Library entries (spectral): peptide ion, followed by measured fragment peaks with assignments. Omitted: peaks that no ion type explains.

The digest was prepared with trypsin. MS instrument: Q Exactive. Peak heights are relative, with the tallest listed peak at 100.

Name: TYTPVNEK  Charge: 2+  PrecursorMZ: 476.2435
(237.123,100) "a2"
(136.076,27) "imm. Y"
(586.319,25) "y5"
(390.198,22) "y3"
(265.118,19) "b2"
(687.366,16) "y6"
(373.172,8) "y3-17"
(293.663,7) "y5^2"
(147.113,7) "y1"
(489.268,7) "y4"
(169.134,7) "int. PV-28"
(311.171,7) "int. PVN"
(258.147,5) "y2-18"
(129.103,5) "y1-18"
(276.157,5) "y2"
(412.219,5) "int. TPVN"
(197.129,4) "int. PV"
(244.093,4) "int. NE"
(440.213,4) "int. PVNE"
(171.113,4) "int. TP-28"
(181.097,4) "int. TP-18"
(280.166,4) "int. TPV-18"
(130.086,3) "y1-17"
(216.098,3) "int. NE-28"
(199.107,3) "int. TP"
(298.177,2) "int. TPV"
(226.083,1) "int. NE-18"
Conf.: 99%